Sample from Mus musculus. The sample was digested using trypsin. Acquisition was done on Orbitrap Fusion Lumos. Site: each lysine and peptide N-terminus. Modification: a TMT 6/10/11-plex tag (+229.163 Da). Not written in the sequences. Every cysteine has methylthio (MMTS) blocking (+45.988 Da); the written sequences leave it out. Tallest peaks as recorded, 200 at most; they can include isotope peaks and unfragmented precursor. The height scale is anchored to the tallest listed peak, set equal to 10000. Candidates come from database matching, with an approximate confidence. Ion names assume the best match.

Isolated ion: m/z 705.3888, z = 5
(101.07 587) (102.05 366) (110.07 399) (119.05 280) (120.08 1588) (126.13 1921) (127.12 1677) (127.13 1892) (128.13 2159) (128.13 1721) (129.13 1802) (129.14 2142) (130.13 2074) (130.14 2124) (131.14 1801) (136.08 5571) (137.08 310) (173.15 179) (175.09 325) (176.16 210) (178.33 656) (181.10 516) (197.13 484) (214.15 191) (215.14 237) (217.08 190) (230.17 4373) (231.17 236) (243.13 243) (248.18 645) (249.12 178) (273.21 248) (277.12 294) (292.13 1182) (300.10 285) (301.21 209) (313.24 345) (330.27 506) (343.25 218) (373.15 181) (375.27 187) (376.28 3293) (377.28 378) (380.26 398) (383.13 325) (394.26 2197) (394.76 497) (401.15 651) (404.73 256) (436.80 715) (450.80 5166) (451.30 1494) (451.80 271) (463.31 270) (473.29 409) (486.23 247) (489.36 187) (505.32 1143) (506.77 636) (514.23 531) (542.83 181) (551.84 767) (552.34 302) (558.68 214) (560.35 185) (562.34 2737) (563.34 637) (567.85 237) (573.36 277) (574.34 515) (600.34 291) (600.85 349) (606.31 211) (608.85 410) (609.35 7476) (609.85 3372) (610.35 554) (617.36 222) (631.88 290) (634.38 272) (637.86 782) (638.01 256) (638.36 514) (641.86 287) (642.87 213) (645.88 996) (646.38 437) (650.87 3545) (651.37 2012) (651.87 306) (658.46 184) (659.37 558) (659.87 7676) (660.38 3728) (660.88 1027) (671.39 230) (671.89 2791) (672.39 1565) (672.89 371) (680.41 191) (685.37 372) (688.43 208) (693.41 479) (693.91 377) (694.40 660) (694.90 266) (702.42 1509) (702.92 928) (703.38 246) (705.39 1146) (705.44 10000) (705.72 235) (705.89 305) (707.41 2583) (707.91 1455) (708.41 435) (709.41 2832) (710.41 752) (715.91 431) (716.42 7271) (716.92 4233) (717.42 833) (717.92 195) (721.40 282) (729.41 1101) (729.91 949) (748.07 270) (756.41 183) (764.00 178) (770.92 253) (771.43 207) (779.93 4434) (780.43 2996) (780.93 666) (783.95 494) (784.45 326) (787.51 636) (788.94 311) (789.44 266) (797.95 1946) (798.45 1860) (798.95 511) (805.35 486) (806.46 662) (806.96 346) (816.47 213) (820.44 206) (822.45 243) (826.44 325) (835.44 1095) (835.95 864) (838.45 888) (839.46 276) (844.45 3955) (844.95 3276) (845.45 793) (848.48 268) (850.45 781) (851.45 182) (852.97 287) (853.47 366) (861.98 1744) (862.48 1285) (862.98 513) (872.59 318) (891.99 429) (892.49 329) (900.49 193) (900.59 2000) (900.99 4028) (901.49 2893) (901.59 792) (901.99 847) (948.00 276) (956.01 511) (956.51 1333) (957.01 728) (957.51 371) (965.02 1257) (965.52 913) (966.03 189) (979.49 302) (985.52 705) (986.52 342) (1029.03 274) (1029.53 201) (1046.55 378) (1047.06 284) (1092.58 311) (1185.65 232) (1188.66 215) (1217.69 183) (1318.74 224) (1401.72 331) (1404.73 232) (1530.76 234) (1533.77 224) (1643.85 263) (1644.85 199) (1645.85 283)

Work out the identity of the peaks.
376.28 y1 +K, 505.32 y2 +E, 562.34 y3 +G, 709.41 y4 +F, 838.45 y5 +E, 985.52 y6 +F, 671.89 y7(2+) +K, 729.41 y8(2+) +D, 779.93 y9(2+) +T, 844.45 y10(2+) +E, 900.99 y11(2+) +L, 965.02 y12(2+) +Q, 1046.55 y13(2+) +Y, 301.21 b1 +A, 658.46 b2 +K, 787.51 b3 +E, 394.26 b3(2+), 900.59 b4 +L, 450.80 b4(2+), 551.84 b5(2+) +W[Oxidation], 1217.69 b6 +D, 609.35 b6(2+), 1318.74 b7 +T, 659.87 b7(2+), 716.42 b8(2+) +L, 797.95 b9(2+) +Y, 861.98 b10(2+) +Q, 820.44 y5-H2O, 770.92 y9-H2O(2+), 835.44 y10-H2O(2+), 891.99 y11-H2O(2+), 956.01 y12-H2O(2+), 956.51 y12-NH3(2+), 542.83 b5-H2O(2+), 600.34 b6-H2O(2+), 650.87 b7-H2O(2+), 707.41 b8-H2O(2+), 788.94 b9-H2O(2+), 852.97 b10-H2O(2+), 853.47 b10-NH3(2+), 273.21 a1, 872.59 a4, 705.39 prec(5+), 197.13 TL-H2O internal, 215.14 TL internal, 217.08 DT internal, 243.13 EL internal, 249.12 FE-CO internal, 277.12 FE internal, 292.13 YQ internal, 473.29 DK internal, 574.34 TDK internal, 634.38 KFE internal, 703.38 ETDK internal, 721.40 TDKF internal, 101.07 imm(Q), 102.05 imm(E), 120.08 imm(F), 136.08 imm(Y), 230.17 cleaved tag, 126.13 reporter ion, 127.12 reporter ion, 127.13 reporter ion, 128.13 reporter ion, 128.13 reporter ion, 129.13 reporter ion, 129.14 reporter ion, 130.13 reporter ion, 130.14 reporter ion, 131.14 reporter ion, 137.08 imm(Y) iso1, 231.17 cleaved tag iso1, 377.28 y1 iso1, 394.76 b3(2+) iso1, 451.30 b4(2+) iso1, 451.80 b4(2+) iso2, 552.34 b5(2+) iso1, 563.34 y3 iso1, 600.85 b6-H2O(2+) iso1, 609.85 b6(2+) iso1, 610.35 b6(2+) iso2, 651.37 b7-H2O(2+) iso1, 651.87 b7-H2O(2+) iso2, 660.38 b7(2+) iso1, 660.88 b7(2+) iso2, 672.39 y7(2+) iso1, 672.89 y7(2+) iso2, 707.91 b8-H2O(2+) iso1, 708.41 b8-H2O(2+) iso2, 710.41 y4 iso1, 716.92 b8(2+) iso1, 717.42 b8(2+) iso2, 717.92 b8(2+) iso3, 729.91 y8(2+) iso1, 771.43 y9-H2O(2+) iso1, 780.43 y9(2+) iso1, 780.93 y9(2+) iso2, 789.44 b9-H2O(2+) iso1, 798.45 b9(2+) iso1, 798.95 b9(2+) iso2, 835.95 y10-H2O(2+) iso1, 839.46 y5 iso1, 844.95 y10(2+) iso1, 845.45 y10(2+) iso2, 862.48 b10(2+) iso1, 862.98 b10(2+) iso2, 892.49 y11-H2O(2+) iso1, 901.49 y11(2+) iso1, 901.59 b4 iso1, 901.99 y11(2+) iso2, 957.01 y12-NH3(2+) iso1, 957.51 y12-NH3(2+) iso2, 965.52 y12(2+) iso1, 966.03 y12(2+) iso2, 986.52 y6 iso1, 1047.06 y13(2+) iso1

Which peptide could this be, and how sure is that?
AKELW[Oxidation]DTLYQLETDKFEFGEK (high)

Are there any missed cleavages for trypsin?
2 altogether: after K2 and K15.